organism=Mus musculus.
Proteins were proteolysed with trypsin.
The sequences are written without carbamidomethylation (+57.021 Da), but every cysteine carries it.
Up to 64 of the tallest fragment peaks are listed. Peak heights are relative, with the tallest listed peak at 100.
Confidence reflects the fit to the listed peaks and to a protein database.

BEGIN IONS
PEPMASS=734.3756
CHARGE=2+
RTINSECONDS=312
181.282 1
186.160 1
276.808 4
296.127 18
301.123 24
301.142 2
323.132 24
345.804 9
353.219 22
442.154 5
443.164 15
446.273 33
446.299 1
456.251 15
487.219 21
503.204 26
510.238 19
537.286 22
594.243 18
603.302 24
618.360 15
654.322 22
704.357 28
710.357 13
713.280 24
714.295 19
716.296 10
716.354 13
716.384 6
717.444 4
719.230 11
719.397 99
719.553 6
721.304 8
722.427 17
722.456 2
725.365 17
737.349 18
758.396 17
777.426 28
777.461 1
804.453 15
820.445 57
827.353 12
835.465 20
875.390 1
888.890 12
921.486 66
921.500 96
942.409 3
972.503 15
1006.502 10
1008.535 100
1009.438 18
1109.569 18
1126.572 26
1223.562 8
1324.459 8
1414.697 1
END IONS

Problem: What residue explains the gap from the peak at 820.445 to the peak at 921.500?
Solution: The residue mass of threonine (T) is 101.048, which matches the gap of 101.055.

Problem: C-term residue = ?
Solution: Arginine, i.e. R.

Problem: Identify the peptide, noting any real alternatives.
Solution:
1. [+42.0106]-TTNTSTTTTATVAR | 0.90

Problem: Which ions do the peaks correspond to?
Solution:
- 446.273: y(4)
- 618.360: y(6)
- 719.397: y(7)
- 820.445: y(8)
- 921.500: y(9)
- 1008.535: y(10)
- 1109.569: y(11)
- 603.302: y(12)-H2O++
- 654.322: y(13)-NH3++
- 725.365: precursor-H2O++

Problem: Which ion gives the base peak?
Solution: m/z 1008.535 represents y(10), namely the last 10 residues (STTTTATVAR), charge 1+.

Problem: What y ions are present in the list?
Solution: y4, y6, y7, y8, y9, y10 and y11.

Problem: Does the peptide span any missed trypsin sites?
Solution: No missed sites.

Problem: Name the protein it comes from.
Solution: FUN14 domain containing 2B (Fundc2b, Q9D9Q3), residues 2 to 15 (other genes whose proteins hold it: 1).